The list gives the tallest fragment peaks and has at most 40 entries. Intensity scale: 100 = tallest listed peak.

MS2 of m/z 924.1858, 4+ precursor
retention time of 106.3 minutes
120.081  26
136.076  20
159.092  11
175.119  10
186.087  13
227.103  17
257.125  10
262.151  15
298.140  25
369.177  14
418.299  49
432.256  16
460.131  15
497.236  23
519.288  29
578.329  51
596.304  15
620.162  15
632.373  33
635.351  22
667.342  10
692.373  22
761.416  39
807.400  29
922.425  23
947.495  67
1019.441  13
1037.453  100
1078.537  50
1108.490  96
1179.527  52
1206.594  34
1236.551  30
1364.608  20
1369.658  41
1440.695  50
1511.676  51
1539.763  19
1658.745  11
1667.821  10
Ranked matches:
* [TMTpro]-LC[Carbamidomethyl]GGDDDAAGQFFPEAAQVAYQMWELSAVSR | near certain, 99%
Modified residues: a TMTpro tag on the N-terminus and carbamidomethylation on C2
Elemental formula: C156[13C]7H242N40[15N]2O52S2
Explained intensity: 97%
Bonds covered: 26 of 30
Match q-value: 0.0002
Precursor neutral mass: 3692.714 Da
Peak labels: 175.12: y1; 262.15: y2; 432.26: y4; 519.29: y5; 632.37: y6; 761.42: y7; 947.50: y8; 1078.54: y9; 1206.59: y10; 1369.66: y11; 1440.70: y12; 1539.76: y13; 1667.82: y14; 418.30: b1; 578.33: b2; 635.35: b3; 692.37: b4; 807.40: b5; 922.43: b6; 1037.45: b7; 1108.49: b8; 1179.53: b9; 1236.55: b10; 1364.61: b11; 1511.68: b12; 1658.75: b13; 1019.44: b7-H2O; 186.09: int(GQ); 227.10: int(PE); 257.13: int(AGQ); 298.14: int(PEA); 369.18: int(PEAA); 497.24: int(PEAAQ); 596.30: int(PEAAQV); 120.08: immonium F; 136.08: immonium Y; 159.09: immonium W

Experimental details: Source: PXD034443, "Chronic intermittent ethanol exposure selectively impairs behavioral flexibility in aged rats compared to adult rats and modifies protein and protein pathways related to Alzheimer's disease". Taxon: Rattus norvegicus. Experimental condition: material: hippocampus; time: aged (70 weeks old at start); tmt mix: ethanol gavage and water gavage rats; fraction: 4. The digesting enzyme was trypsin. The instrument used was Q Exactive HF.